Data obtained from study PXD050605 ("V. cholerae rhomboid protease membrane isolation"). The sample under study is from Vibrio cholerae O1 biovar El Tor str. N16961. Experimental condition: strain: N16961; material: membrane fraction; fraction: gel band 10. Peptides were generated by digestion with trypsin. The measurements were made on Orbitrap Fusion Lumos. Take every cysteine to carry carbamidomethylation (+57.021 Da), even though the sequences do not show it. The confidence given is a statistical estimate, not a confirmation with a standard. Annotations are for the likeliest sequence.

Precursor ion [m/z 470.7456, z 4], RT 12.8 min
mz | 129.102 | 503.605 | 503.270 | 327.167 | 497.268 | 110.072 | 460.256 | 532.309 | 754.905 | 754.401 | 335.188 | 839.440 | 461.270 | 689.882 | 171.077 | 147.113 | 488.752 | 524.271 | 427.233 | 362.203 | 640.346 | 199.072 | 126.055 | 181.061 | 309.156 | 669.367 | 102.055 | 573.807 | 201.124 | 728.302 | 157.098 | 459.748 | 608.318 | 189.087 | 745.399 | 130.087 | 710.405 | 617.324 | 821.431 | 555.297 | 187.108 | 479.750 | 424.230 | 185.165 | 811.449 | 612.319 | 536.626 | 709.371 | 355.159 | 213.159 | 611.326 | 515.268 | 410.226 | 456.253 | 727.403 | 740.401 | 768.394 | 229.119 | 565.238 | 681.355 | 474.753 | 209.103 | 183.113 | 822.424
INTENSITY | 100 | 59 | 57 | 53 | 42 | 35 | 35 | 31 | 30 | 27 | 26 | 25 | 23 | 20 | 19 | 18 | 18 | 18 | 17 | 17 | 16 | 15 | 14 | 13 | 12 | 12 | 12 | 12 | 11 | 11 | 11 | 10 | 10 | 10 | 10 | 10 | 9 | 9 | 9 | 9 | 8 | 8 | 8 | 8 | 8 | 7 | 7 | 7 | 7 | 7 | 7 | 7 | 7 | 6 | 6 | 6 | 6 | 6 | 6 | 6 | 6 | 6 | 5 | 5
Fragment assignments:
147.113,y1
362.203,y3
461.270,y4
532.309,y5
669.367,y6
335.188,y6++
740.401,y7
811.449,y8
640.346,y12++
427.233,y12+++
689.882,y13++
460.256,y13+++
754.401,y14++
503.270,y14+++
555.297,y16+++
129.102,y1-H2O
130.087,y1-NH3
745.399,y14-H2O++
199.072,b2-H2O
355.159,b4-H2O
102.055,a1
189.087,a2
157.098,GV internal
187.108,VS internal
201.124,VE-CO internal
209.103,AH internal
229.119,VE internal
110.072,immonium H
503.605,y14+++ isotope
754.905,y14++ isotope
Suggested sequence: ESGVEVNRPTAAHAVSQK (confidence 99%)
Modifications: none
Source protein: Biopolymer transport protein exbD2 (exbD2, Q9ZHV9)
Location: 40-57
Species: Vibrio cholerae
Precursor neutral mass: 1878.953 Da
Order not shown by the fragments: E1-S2, G3-V4, N7-T10, S16-Q17